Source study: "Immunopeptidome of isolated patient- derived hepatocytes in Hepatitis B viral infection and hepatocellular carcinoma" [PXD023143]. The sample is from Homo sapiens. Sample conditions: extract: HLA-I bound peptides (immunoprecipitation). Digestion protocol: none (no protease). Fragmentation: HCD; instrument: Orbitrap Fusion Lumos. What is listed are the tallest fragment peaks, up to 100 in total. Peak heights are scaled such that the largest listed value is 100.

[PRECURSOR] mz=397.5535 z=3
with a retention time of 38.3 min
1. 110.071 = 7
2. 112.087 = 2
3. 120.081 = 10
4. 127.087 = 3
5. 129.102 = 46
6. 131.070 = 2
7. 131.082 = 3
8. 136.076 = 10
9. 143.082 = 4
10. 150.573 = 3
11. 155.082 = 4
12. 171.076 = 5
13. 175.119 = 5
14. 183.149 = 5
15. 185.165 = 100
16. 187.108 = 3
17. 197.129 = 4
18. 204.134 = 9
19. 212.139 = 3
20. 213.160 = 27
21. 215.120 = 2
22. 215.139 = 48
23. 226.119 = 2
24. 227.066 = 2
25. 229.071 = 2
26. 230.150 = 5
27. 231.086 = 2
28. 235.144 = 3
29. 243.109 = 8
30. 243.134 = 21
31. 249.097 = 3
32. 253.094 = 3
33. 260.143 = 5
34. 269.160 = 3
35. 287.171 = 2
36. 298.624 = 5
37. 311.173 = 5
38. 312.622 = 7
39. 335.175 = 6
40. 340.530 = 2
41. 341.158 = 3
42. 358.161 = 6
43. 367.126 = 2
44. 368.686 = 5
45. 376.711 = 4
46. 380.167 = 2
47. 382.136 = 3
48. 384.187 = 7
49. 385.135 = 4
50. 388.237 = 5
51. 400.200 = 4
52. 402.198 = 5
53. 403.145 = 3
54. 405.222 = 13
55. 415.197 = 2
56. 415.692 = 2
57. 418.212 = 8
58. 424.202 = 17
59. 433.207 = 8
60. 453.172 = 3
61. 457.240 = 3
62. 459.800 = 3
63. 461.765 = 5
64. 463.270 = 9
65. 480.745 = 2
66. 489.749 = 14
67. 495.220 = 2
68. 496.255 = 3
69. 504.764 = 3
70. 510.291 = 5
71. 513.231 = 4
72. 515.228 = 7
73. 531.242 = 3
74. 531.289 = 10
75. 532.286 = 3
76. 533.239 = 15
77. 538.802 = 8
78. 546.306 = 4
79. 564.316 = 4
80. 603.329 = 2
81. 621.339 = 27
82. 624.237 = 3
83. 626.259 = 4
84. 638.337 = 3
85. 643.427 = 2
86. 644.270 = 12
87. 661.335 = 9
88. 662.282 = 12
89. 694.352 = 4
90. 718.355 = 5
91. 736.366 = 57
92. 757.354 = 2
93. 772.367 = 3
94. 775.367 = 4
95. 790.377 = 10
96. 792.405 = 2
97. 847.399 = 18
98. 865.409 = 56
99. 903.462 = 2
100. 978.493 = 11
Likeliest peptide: IVLEDGTKMKG 99%
Bonds covered: 8 of 10
Protein's organism: Homo sapiens
Neutral mass: 1189.639 Da
Identified fragments: 204.134 (y2 +KG), 335.175 (y3 +M), 463.270 (y4 +K), 564.316 (y5 +T), 621.339 (y6 +G), 311.173 (y6^2+), 736.366 (y7 +D), 368.686 (y7^2+), 865.409 (y8 +E), 433.207 (y8^2+), 978.493 (y9 +L), 489.749 (y9^2+), 213.160 (b2 +IV), 187.108 (y2-NH3), 546.306 (y5-H2O), 603.329 (y6-H2O), 718.355 (y7-H2O), 847.399 (y8-H2O), 424.202 (y8-H2O^2+), 480.745 (y9-H2O^2+), 185.165 (a2), 212.139 (internal-TK-H2O), 215.139 (internal-LE-CO), 230.150 (internal-TK), 243.134 (internal-LE), 260.143 (internal-KM), 269.160 (internal-GTK-H2O), 287.171 (internal-GTK), 358.161 (internal-LED), 388.237 (internal-KMK), 402.198 (internal-DGTK), 403.145 (internal-EDGT), 418.212 (internal-GTKM)